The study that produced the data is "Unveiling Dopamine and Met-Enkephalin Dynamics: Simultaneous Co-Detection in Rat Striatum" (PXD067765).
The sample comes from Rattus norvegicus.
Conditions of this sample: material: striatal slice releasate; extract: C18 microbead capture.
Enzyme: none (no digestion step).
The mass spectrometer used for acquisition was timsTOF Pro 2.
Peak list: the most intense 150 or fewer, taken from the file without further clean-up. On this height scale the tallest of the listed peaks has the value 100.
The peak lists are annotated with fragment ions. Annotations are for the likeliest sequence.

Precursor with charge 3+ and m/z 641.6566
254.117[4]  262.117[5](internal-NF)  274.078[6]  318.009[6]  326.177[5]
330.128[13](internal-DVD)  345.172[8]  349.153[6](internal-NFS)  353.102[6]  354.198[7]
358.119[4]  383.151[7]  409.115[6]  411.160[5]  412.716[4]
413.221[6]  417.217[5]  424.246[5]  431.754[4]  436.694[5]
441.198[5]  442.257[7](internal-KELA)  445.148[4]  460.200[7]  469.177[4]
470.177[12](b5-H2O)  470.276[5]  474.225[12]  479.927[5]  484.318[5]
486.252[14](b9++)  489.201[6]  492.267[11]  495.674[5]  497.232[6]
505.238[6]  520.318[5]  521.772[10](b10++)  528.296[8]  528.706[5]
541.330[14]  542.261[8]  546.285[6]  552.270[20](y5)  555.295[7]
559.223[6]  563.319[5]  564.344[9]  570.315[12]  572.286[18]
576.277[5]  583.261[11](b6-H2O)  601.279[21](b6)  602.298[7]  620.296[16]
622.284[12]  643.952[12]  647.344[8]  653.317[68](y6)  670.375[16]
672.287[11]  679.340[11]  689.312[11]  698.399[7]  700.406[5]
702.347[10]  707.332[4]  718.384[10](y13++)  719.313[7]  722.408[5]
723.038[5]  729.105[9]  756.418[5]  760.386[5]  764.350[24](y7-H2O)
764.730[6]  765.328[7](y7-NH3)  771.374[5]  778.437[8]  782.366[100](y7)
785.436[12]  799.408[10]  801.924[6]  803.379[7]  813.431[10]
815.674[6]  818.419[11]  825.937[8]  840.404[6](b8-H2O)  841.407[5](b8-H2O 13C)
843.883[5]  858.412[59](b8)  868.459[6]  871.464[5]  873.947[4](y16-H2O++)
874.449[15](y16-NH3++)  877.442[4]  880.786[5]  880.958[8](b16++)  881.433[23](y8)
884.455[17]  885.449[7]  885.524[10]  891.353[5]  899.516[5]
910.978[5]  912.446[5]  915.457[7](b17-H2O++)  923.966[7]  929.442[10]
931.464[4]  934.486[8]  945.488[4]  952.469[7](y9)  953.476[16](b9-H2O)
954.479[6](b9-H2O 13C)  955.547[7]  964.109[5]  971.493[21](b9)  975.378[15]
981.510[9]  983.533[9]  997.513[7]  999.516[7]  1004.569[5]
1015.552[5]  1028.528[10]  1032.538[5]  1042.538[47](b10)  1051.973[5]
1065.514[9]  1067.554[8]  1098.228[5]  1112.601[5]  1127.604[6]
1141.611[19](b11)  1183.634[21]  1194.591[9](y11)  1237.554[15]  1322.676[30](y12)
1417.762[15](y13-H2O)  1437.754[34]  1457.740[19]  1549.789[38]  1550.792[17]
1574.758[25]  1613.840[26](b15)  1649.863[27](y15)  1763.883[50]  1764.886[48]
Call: SADVDIKELAVETKNFSG [99%]
Molecular formula: C83H135N21O31; Theoretical neutral mass: 1921.9633 Da; Bond coverage: 12 of 17; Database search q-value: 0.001; Precursor neutral mass: 1921.948 Da; Order not fixed by the main ion series: S1-D3, V4-D5, K14-N15, S17-G18